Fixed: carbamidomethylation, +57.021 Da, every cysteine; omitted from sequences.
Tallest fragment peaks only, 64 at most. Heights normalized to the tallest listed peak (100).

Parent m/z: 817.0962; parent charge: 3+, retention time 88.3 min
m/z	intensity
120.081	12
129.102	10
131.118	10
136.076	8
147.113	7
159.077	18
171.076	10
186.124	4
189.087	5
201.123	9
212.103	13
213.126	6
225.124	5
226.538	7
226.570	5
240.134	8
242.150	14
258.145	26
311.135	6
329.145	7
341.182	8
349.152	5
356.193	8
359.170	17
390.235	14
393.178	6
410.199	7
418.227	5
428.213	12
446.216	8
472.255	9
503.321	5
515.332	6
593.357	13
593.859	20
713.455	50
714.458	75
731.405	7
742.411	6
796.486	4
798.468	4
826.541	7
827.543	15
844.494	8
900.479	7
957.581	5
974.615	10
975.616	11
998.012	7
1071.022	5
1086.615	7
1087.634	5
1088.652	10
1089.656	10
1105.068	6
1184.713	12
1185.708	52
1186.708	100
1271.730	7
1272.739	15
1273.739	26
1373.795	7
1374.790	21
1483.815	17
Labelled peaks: 120.081 Imm-F, 136.076 Imm-Y, 225.124 b2-NH3, 242.150 b2, 356.193 b3, 515.332 y4, 731.405 y6, 742.411 y13^2, 844.494 y7, 957.581 y8, 998.012 y17^2, 1086.615 y9, 1271.730 y11, 1483.815 y13
Peptide call: LQNVSFNYPDGKEILTDLNLR
Reliability: probable
Theoretical neutral mass: 2448.2649 Da | Precursor error: +0.8 ppm | Intensity explained: 14% | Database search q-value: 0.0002 | Protein: ABC-type multidrug transport system, ATPase and permease component (Ferpe_1073, H9UCD6) | Location: 332-352 | Protein's organism: Fervidobacterium pennivorans | Measured neutral mass: 2448.267 Da | Residues the ladder does not order: L1-Q2, S5-Y8, P9-D10, G11-K12, T16-D17, L18-R21

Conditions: Species of origin: Fervidobacterium pennivorans DSM 9078. Recorded for this sample: strain: DSM 9078; genome: CP003260. Enzymatic digestion was performed using trypsin. Instrument | Orbitrap Exploris 480.